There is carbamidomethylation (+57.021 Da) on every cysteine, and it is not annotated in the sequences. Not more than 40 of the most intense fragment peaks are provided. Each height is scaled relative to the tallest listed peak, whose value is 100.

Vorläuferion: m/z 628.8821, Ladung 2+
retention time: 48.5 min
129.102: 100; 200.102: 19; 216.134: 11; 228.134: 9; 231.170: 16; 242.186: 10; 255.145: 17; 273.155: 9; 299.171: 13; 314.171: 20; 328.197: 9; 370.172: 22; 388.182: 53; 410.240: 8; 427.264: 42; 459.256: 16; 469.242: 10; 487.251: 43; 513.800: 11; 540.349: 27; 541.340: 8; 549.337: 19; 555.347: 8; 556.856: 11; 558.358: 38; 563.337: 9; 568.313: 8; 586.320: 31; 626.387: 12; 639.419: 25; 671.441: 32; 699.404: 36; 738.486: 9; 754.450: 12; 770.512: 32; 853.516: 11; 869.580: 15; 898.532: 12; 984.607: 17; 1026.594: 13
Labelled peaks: 231.170: y2 +VL, 558.358: y5 +KAQ, 671.441: y6 +I, 770.512: y7 +V, 869.580: y8 +V, 984.607: y9 +D, 556.856: y10++ +K, 273.155: b3 +GSK, 388.182: b4 +D, 487.251: b5 +V, 586.320: b6 +V, 699.404: b7 +I, 898.532: b9 +KA, 1026.594: b10 +Q, 513.800: b10++, 563.337: b11++ +V, 255.145: b3-H2O, 370.172: b4-H2O, 469.242: b5-H2O, 568.313: b6-H2O, 459.256: a5, 200.102: int(AQ), 216.134: int(SK), 228.134: int(QV), 242.186: int(IK), 299.171: int(AQV), 314.171: int(DVV), 328.197: int(KAQ), 427.264: int(KAQV)
Top candidate: GSKDVVIKAQVL [0.99]
PTMs: none
Chemical formula: C56H101N15O17
Theoretical neutral mass: 1255.7500 Da
Error: -0.3 ppm
Matched intensity: 71%
Backbone bonds with an ion: 9 of 11
Organism: Homo sapiens
Order not shown by the fragments: G1-S2, K8-A9

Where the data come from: Sample organism: Homo sapiens. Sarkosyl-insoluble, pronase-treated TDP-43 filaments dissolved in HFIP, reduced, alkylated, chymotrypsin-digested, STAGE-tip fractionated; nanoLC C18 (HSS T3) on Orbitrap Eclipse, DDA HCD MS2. Enzyme used for proteolysis: chymotrypsin. Instrument = Orbitrap Eclipse; fragmentation = HCD.